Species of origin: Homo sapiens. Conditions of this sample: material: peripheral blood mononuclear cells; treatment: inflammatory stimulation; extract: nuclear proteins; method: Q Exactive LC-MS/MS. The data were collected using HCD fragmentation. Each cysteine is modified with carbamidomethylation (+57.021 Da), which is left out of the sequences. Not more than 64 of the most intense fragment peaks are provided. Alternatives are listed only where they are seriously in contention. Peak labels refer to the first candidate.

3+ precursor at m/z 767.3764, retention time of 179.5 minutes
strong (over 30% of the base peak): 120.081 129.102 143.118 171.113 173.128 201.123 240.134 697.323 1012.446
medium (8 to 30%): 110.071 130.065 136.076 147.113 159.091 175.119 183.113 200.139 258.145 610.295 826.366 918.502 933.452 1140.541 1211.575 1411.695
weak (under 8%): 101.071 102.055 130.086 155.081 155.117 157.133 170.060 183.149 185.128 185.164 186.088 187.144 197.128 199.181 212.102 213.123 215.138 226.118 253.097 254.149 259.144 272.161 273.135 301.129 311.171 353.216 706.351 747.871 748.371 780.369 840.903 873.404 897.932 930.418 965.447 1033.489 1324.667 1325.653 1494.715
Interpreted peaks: y1 +R at 175.12, y5 at 610.30, y6 +S at 697.32, y7 +E at 826.37, y8 +W at 1012.45, y9 +K at 1140.54, y10 +A at 1211.58, y11 +L at 1324.67, b2 +IS at 201.12, b2-H2O at 183.11, a2 at 173.13, int SLA-H2O at 254.15, int SLA at 272.16, imm E at 102.06, imm Y at 136.08, imm W at 159.09
Call: ISLANWMCLAKWESGYNTR
Probability correct: 90%
Protein match: Lysozyme C (LYZ, P61626); Position in protein: 41-59; Species: Homo sapiens; Neutral mass: 2299.107 Da; Stretches of unproven order: I1-S2, L3-C8, G15-T18